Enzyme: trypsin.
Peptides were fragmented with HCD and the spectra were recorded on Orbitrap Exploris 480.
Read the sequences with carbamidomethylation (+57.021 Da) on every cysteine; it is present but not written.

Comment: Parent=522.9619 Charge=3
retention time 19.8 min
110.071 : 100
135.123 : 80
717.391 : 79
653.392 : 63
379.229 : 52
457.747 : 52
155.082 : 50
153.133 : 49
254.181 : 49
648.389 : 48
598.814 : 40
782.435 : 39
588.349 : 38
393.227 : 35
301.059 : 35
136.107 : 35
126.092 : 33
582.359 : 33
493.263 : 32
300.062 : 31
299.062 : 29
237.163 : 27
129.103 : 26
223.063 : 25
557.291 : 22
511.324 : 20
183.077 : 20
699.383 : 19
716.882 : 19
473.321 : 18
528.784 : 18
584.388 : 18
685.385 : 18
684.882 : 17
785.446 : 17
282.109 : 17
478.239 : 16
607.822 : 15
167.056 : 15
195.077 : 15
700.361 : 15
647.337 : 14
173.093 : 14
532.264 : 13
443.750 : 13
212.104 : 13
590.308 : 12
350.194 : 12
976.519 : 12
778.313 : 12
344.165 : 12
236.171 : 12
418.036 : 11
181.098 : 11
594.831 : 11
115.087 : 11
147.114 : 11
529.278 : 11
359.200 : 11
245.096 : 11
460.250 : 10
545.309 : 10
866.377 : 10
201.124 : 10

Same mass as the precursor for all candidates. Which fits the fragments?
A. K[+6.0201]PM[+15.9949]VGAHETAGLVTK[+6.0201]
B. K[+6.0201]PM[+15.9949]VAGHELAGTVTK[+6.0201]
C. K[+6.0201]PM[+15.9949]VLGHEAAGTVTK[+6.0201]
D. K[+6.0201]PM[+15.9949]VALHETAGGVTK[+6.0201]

(C)
Count the b and y ions that match: 6 for A, 11 for B, 19 for C and 6 for D.

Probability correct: 0.99
Assignments: 153.13 y(1); 254.18 y(2); 511.32 y(5); 582.36 y(6); 653.39 y(7); 782.44 y(8); 460.25 y(9)++; 976.52 y(10); 545.31 y(11)++; 594.83 y(12)++; 716.88 y(14)++; 648.39 b(6); 785.45 b(7); 393.23 b(7)++; 457.75 b(8)++; 493.26 b(9)++; 528.78 b(10)++; 557.29 b(11)++; 607.82 b(12)++; 135.12 y(1)-H2O; 136.11 y(1)-NH3; 236.17 y(2)-H2O; 684.88 y(14)-CH4SO++; 584.39 b(6)-CH4SO; 598.81 b(12)-H2O++; 201.12 internal TV; 245.10 internal PM[+15.9949]; 344.17 internal PM[+15.9949]V; 110.07 immonium H; 685.39 y(14)-CH4SO++ iso1